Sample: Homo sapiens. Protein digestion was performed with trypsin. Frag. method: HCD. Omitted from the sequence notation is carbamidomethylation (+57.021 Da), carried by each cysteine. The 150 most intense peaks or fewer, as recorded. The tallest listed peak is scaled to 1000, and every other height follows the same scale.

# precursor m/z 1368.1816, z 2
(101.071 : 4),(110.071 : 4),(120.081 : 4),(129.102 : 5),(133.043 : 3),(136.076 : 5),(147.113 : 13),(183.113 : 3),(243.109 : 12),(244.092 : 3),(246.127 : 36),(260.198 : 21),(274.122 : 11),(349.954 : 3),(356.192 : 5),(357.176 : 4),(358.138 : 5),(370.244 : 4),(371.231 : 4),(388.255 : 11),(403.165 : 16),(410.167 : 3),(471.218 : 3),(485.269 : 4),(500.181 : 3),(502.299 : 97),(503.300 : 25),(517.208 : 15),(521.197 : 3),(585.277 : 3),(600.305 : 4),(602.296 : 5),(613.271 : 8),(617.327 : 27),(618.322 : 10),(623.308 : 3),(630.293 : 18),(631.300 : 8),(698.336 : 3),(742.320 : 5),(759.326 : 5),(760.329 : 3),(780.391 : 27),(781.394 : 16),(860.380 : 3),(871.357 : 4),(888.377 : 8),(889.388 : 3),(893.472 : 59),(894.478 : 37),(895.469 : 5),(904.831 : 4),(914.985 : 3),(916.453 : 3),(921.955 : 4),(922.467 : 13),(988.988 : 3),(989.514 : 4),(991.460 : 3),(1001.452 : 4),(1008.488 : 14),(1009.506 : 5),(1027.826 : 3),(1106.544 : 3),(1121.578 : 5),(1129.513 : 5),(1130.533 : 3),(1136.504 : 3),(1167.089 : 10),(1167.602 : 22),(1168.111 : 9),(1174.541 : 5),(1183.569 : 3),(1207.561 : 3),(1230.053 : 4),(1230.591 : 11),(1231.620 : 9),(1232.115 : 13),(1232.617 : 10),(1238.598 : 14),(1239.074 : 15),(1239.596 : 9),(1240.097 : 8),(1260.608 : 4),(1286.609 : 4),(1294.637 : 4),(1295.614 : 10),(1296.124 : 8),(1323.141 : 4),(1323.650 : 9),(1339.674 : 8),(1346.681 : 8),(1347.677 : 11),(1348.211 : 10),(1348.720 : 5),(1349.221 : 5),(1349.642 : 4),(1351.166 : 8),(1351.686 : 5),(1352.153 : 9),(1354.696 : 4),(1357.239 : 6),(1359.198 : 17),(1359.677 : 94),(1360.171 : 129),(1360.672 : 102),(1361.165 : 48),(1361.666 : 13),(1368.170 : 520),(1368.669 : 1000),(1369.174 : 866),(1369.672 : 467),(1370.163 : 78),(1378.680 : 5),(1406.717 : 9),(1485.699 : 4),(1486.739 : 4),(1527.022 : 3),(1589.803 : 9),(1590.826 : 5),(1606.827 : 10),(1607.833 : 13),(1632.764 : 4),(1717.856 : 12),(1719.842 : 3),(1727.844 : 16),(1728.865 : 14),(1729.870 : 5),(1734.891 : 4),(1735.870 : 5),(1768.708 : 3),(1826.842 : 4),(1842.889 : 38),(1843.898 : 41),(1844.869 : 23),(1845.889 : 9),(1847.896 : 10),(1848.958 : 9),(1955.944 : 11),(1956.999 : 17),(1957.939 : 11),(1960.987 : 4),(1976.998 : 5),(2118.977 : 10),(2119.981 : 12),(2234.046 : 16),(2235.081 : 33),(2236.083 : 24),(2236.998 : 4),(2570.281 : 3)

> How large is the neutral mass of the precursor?
The calculation (m/z − 1.00728) × 2 returns 2734.349 Da.

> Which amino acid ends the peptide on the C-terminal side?
It is lysine (K).

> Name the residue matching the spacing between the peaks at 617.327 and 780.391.
Observed 163.064, residue mass 163.063, matched to tyrosine (Y).

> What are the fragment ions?
101.071 imm(Q) | 129.102 y1-H2O | 133.043 a1 | 136.076 imm(Y) | 147.113 y1 | 243.109 NQ internal | 244.092 EN internal | 246.127 a2 | 260.198 y2 | 274.122 b2 | 356.192 NQI internal | 357.176 IEN internal | 370.244 y3-H2O | 371.231 y3-NH3 | 388.255 y3 | 403.165 b3 | 471.218 DNQI internal | 485.269 y4-NH3 | 500.181 b4-NH3 | 502.299 y4 | 503.300 y4 13C | 517.208 b4 | 521.197 YDNQ internal | 600.305 y5-NH3 | 602.296 a5 | 613.271 b5-NH3 | 617.327 y5 | 630.293 b5 | 631.300 b5 13C | 742.320 b6-NH3 | 759.326 b6 | 760.329 b6 13C | 780.391 y6 | 781.394 y6 13C | 860.380 a7 | 871.357 b7-NH3 | 888.377 b7 | 889.388 b7 13C | 893.472 y7 | 894.478 y7 13C | 921.955 b15++ | 991.460 y8-NH3 | 1001.452 b8 | 1008.488 y8 | 1121.578 y9 | 1129.513 b9 | 1167.089 y19++ | 1174.541 b19++ | 1230.053 b20-NH3++ | 1231.620 y20++ | 1232.115 y20++ 13C | 1232.617 y20++ 13C2 | 1238.598 b20++ | 1286.609 b21-NH3++ | 1359.198 parent-H2O++ | 1359.677 parent-NH3++ | 1360.171 parent-NH3++ 13C | 1360.672 parent-NH3++ 13C2 | 1361.165 parent-NH3++ 13C3 | 1368.170 parent++ | 1368.669 parent++ 13C | 1369.174 parent++ 13C2 | 1369.672 parent++ 13C3 | 1406.717 y11 | 1589.803 y13-NH3 | 1606.827 y13 | 1607.833 y13 13C | 1717.856 y14-NH3 | 1727.844 b14 | 1734.891 y14 | 1842.889 b15 | 1843.898 b15 13C | 1955.944 b16 | 1976.998 y16 | 2234.046 b18

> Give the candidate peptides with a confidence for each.
CIENLEELQSLRELDLYDNQIK, almost certain

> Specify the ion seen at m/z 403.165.
The identity of the m/z 403.165 peak is b3: the first 3 residues (CIE), charge 1+.